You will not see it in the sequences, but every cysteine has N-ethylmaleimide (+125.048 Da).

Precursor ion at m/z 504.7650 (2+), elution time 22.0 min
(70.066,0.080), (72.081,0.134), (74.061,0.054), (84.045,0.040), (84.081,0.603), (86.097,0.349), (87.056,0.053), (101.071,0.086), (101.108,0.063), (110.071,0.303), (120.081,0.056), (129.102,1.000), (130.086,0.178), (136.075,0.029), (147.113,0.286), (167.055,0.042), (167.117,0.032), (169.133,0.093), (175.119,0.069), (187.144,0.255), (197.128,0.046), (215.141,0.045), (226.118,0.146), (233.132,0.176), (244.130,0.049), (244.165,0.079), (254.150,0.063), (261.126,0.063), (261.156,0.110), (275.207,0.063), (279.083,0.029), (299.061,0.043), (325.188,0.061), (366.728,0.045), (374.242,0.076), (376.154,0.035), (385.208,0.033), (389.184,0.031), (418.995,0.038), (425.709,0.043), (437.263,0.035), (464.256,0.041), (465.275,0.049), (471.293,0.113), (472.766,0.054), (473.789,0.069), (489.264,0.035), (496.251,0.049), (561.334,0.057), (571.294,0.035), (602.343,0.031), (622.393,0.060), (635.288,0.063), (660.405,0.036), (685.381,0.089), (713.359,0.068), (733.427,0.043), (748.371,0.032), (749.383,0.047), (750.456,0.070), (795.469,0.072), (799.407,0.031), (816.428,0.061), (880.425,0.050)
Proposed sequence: KMM(+15.99)LDLNK (prob. 98%)
Mods: oxidation on M3 | Monoisotopic mass: 1007.5144 Da | Mass error: +1.1 ppm | Intensity explained: 51% | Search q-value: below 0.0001 | Species: Rattus norvegicus | Measured neutral mass: 1007.515 Da | Residues the ladder does not order: none
Assignments: 129.102 y1-H2O, 84.081 imm. K-NH3, 86.097 imm. L/I, 147.113 y1, 130.086 y1-NH3, 261.156 y2, 374.242 y3, 101.108 a1, 635.288 b5, 816.428 y7-CH4SO, 472.766 precursor-CH4SO^2, 87.056 imm. N, 880.425 y7, 244.130 y2-NH3, 496.251 precursor-NH3^2, 749.383 y6, 571.294 b5-CH4SO, 376.154 M(+15.99)LD internal, 489.264 y4, 748.371 b6, 602.343 y5

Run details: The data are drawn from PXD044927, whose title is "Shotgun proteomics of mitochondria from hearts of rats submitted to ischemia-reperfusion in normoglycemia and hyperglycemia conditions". The biological material was derived from Rattus norvegicus. The sample: material: cardiac mitochondria; treatment: ex vivo ischemia-reperfusion; medium: hyperglycemic Krebs-Henseleit buffer. The peptides result from digestion with trypsin. The instrument was Q Exactive HF.